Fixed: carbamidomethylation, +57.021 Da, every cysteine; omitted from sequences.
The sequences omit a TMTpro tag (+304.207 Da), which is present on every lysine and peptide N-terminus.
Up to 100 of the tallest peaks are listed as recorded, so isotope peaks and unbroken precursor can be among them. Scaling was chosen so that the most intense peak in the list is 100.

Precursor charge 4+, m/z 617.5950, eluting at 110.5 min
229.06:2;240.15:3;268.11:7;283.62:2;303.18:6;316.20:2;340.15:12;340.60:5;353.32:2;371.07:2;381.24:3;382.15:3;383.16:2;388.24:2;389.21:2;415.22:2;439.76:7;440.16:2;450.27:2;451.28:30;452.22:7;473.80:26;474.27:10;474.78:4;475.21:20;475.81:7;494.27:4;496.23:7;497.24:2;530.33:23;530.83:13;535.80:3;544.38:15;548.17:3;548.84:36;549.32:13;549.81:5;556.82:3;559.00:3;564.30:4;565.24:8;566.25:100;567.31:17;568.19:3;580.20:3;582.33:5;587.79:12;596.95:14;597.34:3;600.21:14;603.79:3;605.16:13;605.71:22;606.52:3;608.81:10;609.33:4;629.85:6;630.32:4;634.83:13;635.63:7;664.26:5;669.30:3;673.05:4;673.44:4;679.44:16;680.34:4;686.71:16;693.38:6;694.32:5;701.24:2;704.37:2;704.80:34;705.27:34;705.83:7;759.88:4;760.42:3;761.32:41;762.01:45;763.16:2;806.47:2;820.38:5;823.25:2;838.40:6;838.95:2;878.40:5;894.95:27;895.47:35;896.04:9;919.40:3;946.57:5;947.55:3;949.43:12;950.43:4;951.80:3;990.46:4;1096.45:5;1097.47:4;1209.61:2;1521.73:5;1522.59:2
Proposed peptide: DDEVDAFLQALPGILDK (almost certain, 99%)
Mods: only the fixed ones | Theoretical neutral mass: 2466.3503 Da | Precursor mass error: +0.2 ppm | Matched intensity: 54% | Bonds covered: 12 of 16 | Source protein: Acetylornithine aminotransferase (argD, A0A291Q3S8) | Location: 373-389 | Precursor neutral mass: 2466.351 Da | Residues the ladder does not order: D1-E3, V4-D5, P12-G13
Peak labels: [(340.15, "y3^2"), (451.28, "y1"), (452.22, "y1 M+1"), (473.80, "y6^2"), (475.21, "b6^2"), (530.33, "y7^2"), (548.84, "b7^2"), (549.32, "y2-NH3"), (566.25, "y2"), (567.31, "y2 M+1"), (605.71, "b8^2"), (629.85, "y9^2"), (664.26, "b3"), (669.30, "b9^2"), (679.44, "y3"), (680.34, "y3 M+1"), (686.71, "y10^2"), (705.27, "b10^2"), (761.32, "b11^2"), (838.40, "b13^2"), (878.40, "b5"), (894.95, "b14^2"), (946.57, "y6"), (947.55, "y6 M+1"), (949.43, "b6"), (950.43, "b6 M+1"), (1096.45, "b7"), (1097.47, "b7 M+1"), (1209.61, "b8"), (1521.73, "b11"), (1522.59, "b11 M+1")]

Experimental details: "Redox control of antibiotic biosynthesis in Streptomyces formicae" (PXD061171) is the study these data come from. Sample organism: Streptomyces formicae. The protease used was trypsin. Acquisition details: instrument Orbitrap Eclipse, fragmentation CID. Low-resolution MS/MS; allow 0.5 m/z on fragment masses.